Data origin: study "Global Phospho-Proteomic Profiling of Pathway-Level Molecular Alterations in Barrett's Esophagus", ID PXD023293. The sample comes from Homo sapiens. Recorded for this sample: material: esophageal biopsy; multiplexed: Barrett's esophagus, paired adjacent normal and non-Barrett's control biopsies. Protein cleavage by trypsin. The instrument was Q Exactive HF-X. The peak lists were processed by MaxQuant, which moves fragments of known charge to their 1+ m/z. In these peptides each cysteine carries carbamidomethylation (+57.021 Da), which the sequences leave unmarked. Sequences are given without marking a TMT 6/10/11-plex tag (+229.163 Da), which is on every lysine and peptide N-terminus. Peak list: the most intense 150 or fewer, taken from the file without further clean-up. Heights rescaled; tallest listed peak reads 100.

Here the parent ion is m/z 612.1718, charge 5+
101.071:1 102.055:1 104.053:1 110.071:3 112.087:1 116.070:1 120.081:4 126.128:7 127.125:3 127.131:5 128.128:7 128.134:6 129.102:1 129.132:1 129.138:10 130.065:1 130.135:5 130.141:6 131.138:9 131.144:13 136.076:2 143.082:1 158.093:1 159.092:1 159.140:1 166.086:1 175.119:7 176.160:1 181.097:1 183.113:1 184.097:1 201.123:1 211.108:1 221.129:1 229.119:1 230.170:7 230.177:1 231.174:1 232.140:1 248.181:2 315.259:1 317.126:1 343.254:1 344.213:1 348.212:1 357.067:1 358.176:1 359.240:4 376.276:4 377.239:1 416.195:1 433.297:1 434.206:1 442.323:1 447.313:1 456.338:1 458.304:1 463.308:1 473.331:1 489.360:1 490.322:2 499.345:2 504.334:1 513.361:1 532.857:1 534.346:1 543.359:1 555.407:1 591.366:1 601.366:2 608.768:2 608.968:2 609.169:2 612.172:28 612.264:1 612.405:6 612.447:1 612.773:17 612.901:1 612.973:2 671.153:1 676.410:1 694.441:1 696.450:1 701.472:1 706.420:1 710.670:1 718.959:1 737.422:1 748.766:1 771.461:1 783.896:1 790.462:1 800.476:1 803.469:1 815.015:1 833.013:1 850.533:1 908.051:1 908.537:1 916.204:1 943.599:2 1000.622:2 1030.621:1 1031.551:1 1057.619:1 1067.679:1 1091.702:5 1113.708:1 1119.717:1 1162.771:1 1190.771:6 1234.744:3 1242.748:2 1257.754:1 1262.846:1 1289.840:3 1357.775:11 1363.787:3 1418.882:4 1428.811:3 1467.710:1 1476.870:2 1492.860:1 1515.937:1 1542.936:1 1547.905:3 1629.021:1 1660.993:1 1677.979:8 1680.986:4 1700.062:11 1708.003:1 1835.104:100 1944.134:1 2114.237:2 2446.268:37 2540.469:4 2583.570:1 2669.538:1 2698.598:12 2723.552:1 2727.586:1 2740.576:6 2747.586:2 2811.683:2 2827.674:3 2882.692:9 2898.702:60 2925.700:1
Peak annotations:
175.119 y1 +R
359.240 y3 +LA
1030.621 y7
694.441 y8^2 +K
1515.937 y9 +Q
1629.021 y10 +L
815.015 y10^2
1700.062 y11 +A
850.533 y11^2
908.051 y12^2 +D
1944.134 y13 +E
2114.237 y15 +GL
1057.619 y15^2
344.213 b1 +N
701.472 b2 +K
943.599 b4 +LE
1000.622 b5 +G
1113.708 b6 +L
1242.748 b7 +E
1357.775 b8 +D
1428.811 b9 +A
676.410 b12^3 +LQK
2583.570 b15 +AKQ
2698.598 b16 +D
2811.683 b17 +L
158.093 y1-NH3
608.768 p-NH3^5
612.172 p^5
101.071 imm Q
102.055 imm E
112.087 imm R-NH3
230.170 cleaved tag
126.128 reporter
127.125 reporter
127.131 reporter
128.128 reporter
128.134 reporter
129.132 reporter
129.138 reporter
130.135 reporter
130.141 reporter
131.138 reporter
131.144 reporter
231.174 cleaved tag+i
608.968 p-NH3^5+i
609.169 p-NH3^5+2i
ID: NKLEGLEDALQKAKQDLAR - 0.99
Formula: C123[13C]16H238N32[15N]4O39 | Error: +2.0 ppm | Backbone bonds with an ion: 15 of 18 | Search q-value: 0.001